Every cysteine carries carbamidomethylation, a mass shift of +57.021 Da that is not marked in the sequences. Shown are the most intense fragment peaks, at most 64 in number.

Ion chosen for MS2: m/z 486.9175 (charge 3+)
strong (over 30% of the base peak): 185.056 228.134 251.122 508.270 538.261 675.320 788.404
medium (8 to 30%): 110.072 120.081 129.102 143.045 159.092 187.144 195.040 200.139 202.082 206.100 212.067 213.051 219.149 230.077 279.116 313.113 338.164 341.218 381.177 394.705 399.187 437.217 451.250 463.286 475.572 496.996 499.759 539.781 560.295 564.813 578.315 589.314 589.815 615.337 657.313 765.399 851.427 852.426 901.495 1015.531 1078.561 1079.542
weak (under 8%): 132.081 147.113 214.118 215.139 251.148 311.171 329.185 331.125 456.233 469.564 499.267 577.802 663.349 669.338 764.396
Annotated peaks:
| m/z | ion |
|---|---|
| 437.22 | y3 |
| 538.26 | y4 |
| 675.32 | y5 |
| 338.16 | y5²⁺ |
| 788.40 | y6 |
| 394.71 | y6²⁺ |
| 901.50 | y7 |
| 451.25 | y7²⁺ |
| 1015.53 | y8 |
| 508.27 | y8²⁺ |
| 564.81 | y9²⁺ |
| 615.34 | y10²⁺ |
| 230.08 | b2 |
| 331.13 | b3 |
| 663.35 | b11²⁺ |
| 657.31 | y5-H2O |
| 499.27 | y8-H2O²⁺ |
| 499.76 | y8-NH3²⁺ |
| 212.07 | b2-H2O |
| 213.05 | b2-NH3 |
| 313.11 | b3-H2O |
| 202.08 | a2 |
| 187.14 | TI-CO internal |
| 200.14 | IN-CO internal |
| 215.14 | TI internal |
| 228.13 | IN internal |
| 251.15 | IH internal |
| 341.22 | INL internal |
| 110.07 | imm. H |
| 120.08 | imm. F |
Leading candidate: DNTINLIHTFRD (0.99)
Modifications: none; Elemental formula: C63H99N19O21; Mass error: +3.0 ppm; Explained intensity: 62%; Source protein: Actin-related protein 2/3 complex subunit 2 (ARPC2, O15144); Residues: 238-249; Taxon: Homo sapiens; Residues whose order the peaks leave open: D1-N2, F10-R11

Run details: The sample is from Homo sapiens. Spectra were acquired by HCD fragmentation.